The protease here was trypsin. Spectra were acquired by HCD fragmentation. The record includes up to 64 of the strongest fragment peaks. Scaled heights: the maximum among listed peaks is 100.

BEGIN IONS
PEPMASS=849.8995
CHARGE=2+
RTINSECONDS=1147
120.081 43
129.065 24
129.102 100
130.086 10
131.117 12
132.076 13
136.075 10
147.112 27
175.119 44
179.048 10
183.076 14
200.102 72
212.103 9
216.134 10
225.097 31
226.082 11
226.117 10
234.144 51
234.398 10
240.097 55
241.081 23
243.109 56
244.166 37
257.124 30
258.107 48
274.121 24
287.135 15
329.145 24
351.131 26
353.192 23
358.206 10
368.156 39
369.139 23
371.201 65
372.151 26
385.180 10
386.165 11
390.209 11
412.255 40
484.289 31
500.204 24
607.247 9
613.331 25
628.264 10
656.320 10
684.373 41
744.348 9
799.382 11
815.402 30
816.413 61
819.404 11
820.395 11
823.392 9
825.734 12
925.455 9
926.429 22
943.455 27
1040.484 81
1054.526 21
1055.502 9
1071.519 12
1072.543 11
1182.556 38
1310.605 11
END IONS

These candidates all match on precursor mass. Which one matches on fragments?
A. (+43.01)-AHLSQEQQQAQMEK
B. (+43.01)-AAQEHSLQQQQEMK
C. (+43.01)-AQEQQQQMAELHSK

C; (+43.01)-AQEQQQQMAELHSK. Matched b and y ions stand at 1 for A, 1 for B and 13 for C.

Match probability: 99%
Peak assignments: y1-H2O+ at 129.102, y3+ at 371.201, b2+ at 243.109, y2+ at 234.144, y6+ at 684.373, internal QEQ-H2O at 368.156, y10-NH3+ at 1182.556, y4+ at 484.289, b2-H2O+ at 225.097, y7+ at 815.402, y8+ at 943.455, y1+ at 147.112, b3+ at 372.151, y5+ at 613.331, b4+ at 500.204, y3-H2O+ at 353.192, y8-NH3+ at 926.429, y9+ at 1071.519, b2-NH3+ at 226.082, internal QEQ at 386.165, y11-NH3+ at 1310.605, y1-NH3+ at 130.086, internal QQQ at 385.180, y2-H2O+ at 216.134, b5+ at 628.264, y8-H2O+ at 925.455